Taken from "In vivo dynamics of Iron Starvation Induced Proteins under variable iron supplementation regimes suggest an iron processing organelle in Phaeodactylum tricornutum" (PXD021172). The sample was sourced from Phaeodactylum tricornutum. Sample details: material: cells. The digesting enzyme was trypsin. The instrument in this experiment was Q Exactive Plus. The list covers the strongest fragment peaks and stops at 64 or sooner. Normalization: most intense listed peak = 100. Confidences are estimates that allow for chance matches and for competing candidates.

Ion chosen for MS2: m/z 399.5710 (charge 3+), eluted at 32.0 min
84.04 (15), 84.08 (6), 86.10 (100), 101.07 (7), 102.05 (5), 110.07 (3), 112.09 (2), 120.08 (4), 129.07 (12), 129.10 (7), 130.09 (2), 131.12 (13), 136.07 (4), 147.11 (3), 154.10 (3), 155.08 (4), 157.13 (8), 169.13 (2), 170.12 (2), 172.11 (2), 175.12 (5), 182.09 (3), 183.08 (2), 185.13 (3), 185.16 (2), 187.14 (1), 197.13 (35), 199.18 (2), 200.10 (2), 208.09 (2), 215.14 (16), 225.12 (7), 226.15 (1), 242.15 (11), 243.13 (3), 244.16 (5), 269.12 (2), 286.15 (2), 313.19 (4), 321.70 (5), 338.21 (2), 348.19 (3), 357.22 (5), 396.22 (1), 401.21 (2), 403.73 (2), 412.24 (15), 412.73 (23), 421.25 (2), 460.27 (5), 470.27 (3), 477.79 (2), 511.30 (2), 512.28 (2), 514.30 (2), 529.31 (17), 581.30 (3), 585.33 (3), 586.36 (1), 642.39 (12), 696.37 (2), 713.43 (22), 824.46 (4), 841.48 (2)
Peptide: EILQALERPK, very high, 99%
Calculated mass: 1195.6925 Da
Error: -1.1 ppm
Bond coverage: 7 of 9
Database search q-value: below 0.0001
Taxon: Phaeodactylum tricornutum
Observed mass: 1195.691 Da
Order not shown by the fragments: E1-I2, E7-R8
Marked peaks: y1 at 147.11, y2 at 244.16, y4 at 529.31, y5 at 642.39, y5++ at 321.70, y6 at 713.43, y6++ at 357.22, y7 at 841.48, y7++ at 421.25, y8++ at 477.79, b2 at 243.13, y1-H2O at 129.10, y1-NH3 at 130.09, y2-H2O at 226.15, y4-H2O at 511.30, y4-NH3 at 512.28, y5-NH3++ at 313.19, y7-NH3 at 824.46, y7-H2O++ at 412.24, y7-NH3++ at 412.73, b2-H2O at 225.12, b3-H2O at 338.21, a1 at 102.05, a2 at 215.14, internal AL-CO at 157.13, internal QA-CO at 172.11, internal AL at 185.13, internal QA at 200.10, internal LQ at 242.15, internal ER at 286.15, internal ALER at 470.27, E-H2O immonium at 84.04, K-NH3 immonium at 84.08, L/I immonium at 86.10, Q immonium at 101.07, R-NH3 immonium at 112.09